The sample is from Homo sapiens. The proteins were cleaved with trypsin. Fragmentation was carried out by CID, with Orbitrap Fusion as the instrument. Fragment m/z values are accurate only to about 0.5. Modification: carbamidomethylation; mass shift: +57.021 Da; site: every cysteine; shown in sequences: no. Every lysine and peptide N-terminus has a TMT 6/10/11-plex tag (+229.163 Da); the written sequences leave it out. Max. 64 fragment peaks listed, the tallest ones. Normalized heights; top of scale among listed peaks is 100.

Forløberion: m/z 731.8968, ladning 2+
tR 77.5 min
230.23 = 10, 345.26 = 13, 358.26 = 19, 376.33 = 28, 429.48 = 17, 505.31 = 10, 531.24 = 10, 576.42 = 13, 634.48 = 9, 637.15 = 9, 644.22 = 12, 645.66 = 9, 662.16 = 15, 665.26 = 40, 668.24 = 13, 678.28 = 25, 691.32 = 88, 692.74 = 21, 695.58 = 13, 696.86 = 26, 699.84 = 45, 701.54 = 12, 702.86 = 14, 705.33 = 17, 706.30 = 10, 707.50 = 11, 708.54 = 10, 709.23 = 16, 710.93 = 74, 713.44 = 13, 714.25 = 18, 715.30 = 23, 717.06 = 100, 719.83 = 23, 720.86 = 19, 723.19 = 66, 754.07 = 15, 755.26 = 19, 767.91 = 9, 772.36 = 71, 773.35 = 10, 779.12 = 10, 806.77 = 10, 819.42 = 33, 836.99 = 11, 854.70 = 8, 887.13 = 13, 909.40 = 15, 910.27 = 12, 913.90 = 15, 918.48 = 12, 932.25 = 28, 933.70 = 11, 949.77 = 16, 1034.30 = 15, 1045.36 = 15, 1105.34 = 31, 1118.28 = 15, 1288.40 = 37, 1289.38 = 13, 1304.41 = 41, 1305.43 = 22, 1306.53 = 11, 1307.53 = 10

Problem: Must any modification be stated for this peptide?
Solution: The answer is no.

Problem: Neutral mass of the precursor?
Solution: Result 1461.779 Da; calc: (m/z − 1.00728) × 2.

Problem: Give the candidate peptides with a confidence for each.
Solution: {"QAFDQILQDR": "high, 99%"}

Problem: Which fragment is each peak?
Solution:
mz,ion
691.32,b4
772.36,y6
723.19,precursor-H2O 2+
1288.40,b9
819.42,b5
1105.34,y9
358.26,b1
1034.30,y8
1045.36,b7
576.42,b3
1289.38,b9 isotope
644.22,y5
773.35,y6 isotope
531.24,y4

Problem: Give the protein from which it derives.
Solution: Integrin alpha-2 (ITGA2, P17301), residues 422 to 431.

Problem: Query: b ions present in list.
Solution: b1, b3, b4, b5, b7 and b9.

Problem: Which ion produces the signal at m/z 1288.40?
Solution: The peak at m/z 1288.40 comes from b9, that is, the first 9 residues (QAFDQILQD), charge 1+.